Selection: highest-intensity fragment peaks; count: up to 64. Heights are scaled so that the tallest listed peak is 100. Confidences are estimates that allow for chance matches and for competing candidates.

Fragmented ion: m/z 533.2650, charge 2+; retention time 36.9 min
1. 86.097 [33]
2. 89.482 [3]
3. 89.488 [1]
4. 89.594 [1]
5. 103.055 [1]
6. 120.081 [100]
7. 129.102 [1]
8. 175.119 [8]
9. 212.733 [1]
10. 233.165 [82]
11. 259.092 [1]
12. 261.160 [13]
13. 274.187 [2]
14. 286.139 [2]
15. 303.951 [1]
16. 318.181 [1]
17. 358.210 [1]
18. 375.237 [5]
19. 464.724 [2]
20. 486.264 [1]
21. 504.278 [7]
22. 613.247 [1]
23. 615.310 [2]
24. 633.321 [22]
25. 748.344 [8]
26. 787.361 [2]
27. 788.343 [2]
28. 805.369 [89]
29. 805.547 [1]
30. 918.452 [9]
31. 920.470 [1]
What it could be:
  FLGDEETVR (prob. 0.99)
Modifications: none
Elemental formula: C46H72N12O17
Matched intensity: 96%
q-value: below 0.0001
Neutral mass: 1064.515 Da
Order not shown by the fragments: none
Fragment matches:
86.097 Imm-L/I
120.081 Imm-F
175.119 y1
233.165 a2
259.092 internal-EE
261.160 b2
274.187 y2
286.139 internal-LGD
318.181 b3
358.210 y3-17
375.237 y3
486.264 y4-18
504.278 y4
615.310 y5-18
633.321 y5
748.344 y6
787.361 y7-18
788.343 y7-17
805.369 y7
918.452 y8

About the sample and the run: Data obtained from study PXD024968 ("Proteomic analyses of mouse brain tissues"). Species of origin: Mus musculus. The peptides come from proteins digested with trypsin. Setup: Q Exactive HF, HCD.